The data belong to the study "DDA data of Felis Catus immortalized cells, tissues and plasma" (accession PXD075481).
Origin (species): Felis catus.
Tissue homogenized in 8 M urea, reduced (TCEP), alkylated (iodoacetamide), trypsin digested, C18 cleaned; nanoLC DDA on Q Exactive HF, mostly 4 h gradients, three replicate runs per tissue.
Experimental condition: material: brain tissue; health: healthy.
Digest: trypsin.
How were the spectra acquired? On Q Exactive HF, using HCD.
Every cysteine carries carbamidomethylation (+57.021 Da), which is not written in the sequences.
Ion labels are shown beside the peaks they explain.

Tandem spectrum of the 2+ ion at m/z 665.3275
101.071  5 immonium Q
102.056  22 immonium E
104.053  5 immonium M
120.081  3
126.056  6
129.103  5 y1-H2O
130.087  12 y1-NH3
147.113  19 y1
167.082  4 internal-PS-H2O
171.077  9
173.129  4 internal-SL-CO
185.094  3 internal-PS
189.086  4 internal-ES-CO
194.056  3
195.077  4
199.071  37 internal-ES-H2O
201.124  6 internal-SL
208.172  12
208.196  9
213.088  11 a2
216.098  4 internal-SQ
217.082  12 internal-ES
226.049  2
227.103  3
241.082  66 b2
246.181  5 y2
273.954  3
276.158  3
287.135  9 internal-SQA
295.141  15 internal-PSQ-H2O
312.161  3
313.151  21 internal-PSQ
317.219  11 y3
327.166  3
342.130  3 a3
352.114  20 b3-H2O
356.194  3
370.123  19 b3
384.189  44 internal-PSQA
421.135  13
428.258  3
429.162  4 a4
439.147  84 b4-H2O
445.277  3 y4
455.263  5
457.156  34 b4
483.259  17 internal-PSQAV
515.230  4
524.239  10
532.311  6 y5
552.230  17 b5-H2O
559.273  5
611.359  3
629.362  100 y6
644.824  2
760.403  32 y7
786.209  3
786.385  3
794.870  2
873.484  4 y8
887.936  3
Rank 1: [Gln->pyro-Glu]-QEESLMPSQAVK
Assignment confidence: 0.99
Mods: cyclisation to pyroglutamate on the N-terminus | Precursor error: +9.2 ppm | Matched intensity: 85% | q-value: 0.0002 | Organism: Felis catus